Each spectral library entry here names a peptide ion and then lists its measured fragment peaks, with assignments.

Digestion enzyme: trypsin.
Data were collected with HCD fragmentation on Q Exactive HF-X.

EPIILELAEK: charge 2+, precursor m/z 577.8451
120.083[0.10] 129.104[0.09] [y1-H2O] 130.088[0.08] [y1-NH3] 147.115[0.13] [y1] 173.131[0.06] 175.110[0.04]
175.122[0.04] 181.100[0.18] 183.151[0.06] 185.094[0.08] 199.110[0.07] [a2] 199.183[0.35] [internal II-CO]
201.126[0.07] 203.105[0.08] 209.095[0.32] [b2-H2O] 227.178[0.12] [internal II] 243.137[0.08] [internal LE] 258.148[0.08] [y2-H2O]
276.159[0.12] [y2] 284.164[0.05] 294.185[0.26] 300.937[0.06] 322.181[0.08] [b3-H2O] 347.197[0.18] [y3]
356.223[0.10] [internal ILE] 407.271[0.33] 427.264[0.05] [internal LELA] 435.266[0.21] [b4-H2O] 460.282[0.23] [y4] 513.321[0.04] [y9++]
548.351[0.05] [b5-H2O] 556.307[0.04] 571.314[0.08] [y5-H2O] 589.327[0.44] [y5] 702.412[1.00] [y6] 752.386[0.11]
815.497[0.45] [y7] 853.435[0.21] 928.585[0.18] [y8] 952.505[0.09]
Assignment confidence: 99%